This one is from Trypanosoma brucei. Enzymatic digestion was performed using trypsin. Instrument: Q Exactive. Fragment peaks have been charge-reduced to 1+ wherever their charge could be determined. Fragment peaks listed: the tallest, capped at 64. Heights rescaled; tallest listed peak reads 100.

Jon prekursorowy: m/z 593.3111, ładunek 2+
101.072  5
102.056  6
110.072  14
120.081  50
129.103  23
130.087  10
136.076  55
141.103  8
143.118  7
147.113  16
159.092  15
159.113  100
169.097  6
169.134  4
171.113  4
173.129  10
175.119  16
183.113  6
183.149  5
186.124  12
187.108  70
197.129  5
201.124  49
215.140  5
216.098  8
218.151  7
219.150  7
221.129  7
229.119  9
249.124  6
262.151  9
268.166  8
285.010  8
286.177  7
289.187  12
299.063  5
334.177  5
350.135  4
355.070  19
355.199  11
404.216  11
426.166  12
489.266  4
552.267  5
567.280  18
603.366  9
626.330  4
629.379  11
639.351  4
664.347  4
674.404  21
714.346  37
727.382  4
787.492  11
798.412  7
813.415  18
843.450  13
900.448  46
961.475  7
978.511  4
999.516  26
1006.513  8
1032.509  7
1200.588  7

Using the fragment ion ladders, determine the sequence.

The precursor m/z of 593.3111 at charge 2+ translates to a neutral mass of 1184.608 Da.

Stepping through the y ions from the C-terminus, beginning from water plus a proton (19.018):
y1 147.113: +128.095 = K
y2 218.151: +71.038 = A
y3 289.187: +71.036 = A
y4 404.216: +115.029 = D
y5 567.280: +163.064 = Y
y6 714.346: +147.066 = F
y7 813.415: +99.069 = V
y8 900.448: +87.033 = S
y9 999.516: +99.068 = V
From the final y ion to the whole peptide (MH+): 186.10 = a gap consistent with W, or S + V

Take a proton (1.007) as the start and read the b series from the N-terminus:
b2 187.108: +186.101 = a gap consistent with S + V
b3 286.177: +99.069 = V

From these steps alone: <186.101>VSVFYDAAK.

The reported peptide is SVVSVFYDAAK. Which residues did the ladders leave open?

186.101: SV, 186.100 by calculation
Peptide mass: 1184.608 Da (calculated).

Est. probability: 0.99
Peak identities: 120.081 is imm F, 129.103 is y1-H2O, 130.087 is y1-NH3, 136.076 is imm Y, 147.113 is y1, 159.113 is a2, 169.097 is b2-H2O, 187.108 is b2, 201.124 is y2-NH3, 218.151 is y2, 268.166 is b3-H2O, 286.177 is b3, 289.187 is y3, 334.177 is int(SVF), 350.135 is int(YDA), 355.199 is b4-H2O, 404.216 is y4, 426.166 is int(FYD), 567.280 is y5, 714.346 is y6, 813.415 is y7, 900.448 is y8, 999.516 is y9